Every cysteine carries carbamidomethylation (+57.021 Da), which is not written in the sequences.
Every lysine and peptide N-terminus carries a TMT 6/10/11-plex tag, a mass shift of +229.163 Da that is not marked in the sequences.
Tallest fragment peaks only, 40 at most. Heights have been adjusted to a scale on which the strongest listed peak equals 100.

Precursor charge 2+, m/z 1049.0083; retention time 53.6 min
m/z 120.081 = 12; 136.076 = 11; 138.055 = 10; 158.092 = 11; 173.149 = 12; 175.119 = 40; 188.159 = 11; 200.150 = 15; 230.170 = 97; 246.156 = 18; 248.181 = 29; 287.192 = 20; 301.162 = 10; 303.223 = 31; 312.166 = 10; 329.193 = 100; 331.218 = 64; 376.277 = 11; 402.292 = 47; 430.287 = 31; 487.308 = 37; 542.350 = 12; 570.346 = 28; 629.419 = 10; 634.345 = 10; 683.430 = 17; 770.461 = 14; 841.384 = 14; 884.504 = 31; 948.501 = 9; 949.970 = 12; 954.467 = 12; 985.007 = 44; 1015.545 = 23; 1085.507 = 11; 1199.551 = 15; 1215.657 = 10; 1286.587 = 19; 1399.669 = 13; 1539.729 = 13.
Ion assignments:
175.119 → y1+ +R
246.156 → y2+ +A
331.218 → b1+ +T
430.287 → b2+ +V
487.308 → b3+ +G
634.345 → b4+ +M[+15.9949]
948.501 → b7+ +LSN
158.092 → y1-NH3+
1085.507 → y9-CH4SO+
1199.551 → y10-CH4SO+
1286.587 → y11-CH4SO+
1399.669 → y12-CH4SO+
570.346 → b4-CH4SO+
683.430 → b5-CH4SO+
770.461 → b6-CH4SO+
884.504 → b7-CH4SO+
303.223 → a1+
402.292 → a2+
120.081 → imm(F)
136.076 → imm(Y)
230.170 → whole tag
Leading candidate: TVGM[+15.9949]LSNM[+15.9949]ISFYDMAR 70% / TVGM[+15.9949]LSNMISFYDM[+15.9949]AR 15%
Positional isomers that this scan does not fully resolve.
Protein match: V-type proton ATPase catalytic subunit A (Atp6v1a, A0A1W2Q641)
Residues: 583-598
Neutral mass: 2096.002 Da

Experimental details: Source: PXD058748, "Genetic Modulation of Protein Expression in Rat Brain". The sample was sourced from Rattus norvegicus. Digested with trypsin. Spectra were recorded on Orbitrap Fusion using HCD fragmentation.